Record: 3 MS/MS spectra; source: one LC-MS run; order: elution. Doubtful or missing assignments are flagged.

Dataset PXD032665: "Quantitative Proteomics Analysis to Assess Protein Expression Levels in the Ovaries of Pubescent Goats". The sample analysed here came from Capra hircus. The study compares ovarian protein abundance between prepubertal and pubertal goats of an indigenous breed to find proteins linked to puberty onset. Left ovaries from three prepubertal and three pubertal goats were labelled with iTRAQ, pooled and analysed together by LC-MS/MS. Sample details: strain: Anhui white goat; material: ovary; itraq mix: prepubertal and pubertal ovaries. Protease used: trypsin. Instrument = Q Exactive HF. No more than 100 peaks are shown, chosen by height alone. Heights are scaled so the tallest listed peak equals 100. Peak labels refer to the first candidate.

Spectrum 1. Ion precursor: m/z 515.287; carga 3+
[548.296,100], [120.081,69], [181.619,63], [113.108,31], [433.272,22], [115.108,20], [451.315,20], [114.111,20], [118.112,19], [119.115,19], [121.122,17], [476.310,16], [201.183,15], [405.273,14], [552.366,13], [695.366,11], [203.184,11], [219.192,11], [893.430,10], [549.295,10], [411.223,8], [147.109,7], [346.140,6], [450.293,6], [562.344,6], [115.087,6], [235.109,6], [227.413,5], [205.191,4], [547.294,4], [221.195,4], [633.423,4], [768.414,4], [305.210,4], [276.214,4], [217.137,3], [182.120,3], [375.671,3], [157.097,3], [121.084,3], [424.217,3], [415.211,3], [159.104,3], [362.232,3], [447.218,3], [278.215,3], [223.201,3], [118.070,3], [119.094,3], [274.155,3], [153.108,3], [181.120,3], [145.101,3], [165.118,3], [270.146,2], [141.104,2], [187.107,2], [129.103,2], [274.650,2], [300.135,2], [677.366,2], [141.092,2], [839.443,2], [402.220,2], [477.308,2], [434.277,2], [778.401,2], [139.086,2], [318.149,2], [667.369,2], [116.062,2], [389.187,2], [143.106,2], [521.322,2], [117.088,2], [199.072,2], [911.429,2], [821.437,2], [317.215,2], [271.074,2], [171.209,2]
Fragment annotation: no ion series assigned
First choice: none found

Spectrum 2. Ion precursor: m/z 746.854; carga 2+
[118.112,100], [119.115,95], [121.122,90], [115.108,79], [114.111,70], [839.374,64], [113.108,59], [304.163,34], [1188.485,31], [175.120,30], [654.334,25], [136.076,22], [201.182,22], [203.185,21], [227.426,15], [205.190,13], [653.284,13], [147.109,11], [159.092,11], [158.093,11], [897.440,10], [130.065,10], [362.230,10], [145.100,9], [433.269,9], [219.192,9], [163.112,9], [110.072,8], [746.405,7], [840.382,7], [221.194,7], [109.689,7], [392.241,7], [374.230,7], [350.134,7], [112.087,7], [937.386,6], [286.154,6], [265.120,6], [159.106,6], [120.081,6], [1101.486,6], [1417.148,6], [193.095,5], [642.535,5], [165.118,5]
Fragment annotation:
175.12  y1
304.16  y2
653.28  y5
839.37  y6
392.24  b1
654.33  b3
897.44  b5
158.09  y1-NH3
286.15  y2-H2O
937.39  y7-NH3
350.13  internal-GYE
112.09  imm(R-NH3)
136.08  imm(Y)
159.09  imm(W)
113.11  reporter
114.11  reporter
115.11  reporter
118.11  reporter
119.12  reporter
121.12  reporter
840.38  y6 isotope
First choice: (itraq8)-SFDWGYEER (strong)
Matched intensity: 75%; Source protein: Negative elongation factor E (NELFE, A0A8C2S5X2)

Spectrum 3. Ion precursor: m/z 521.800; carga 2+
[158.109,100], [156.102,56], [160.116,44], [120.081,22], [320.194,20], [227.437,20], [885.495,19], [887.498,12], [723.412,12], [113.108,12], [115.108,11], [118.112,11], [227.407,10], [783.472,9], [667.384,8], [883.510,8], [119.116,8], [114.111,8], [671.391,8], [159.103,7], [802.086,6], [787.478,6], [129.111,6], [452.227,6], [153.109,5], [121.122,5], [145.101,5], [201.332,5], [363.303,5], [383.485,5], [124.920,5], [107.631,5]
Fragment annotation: no ion series assigned
First choice: unassigned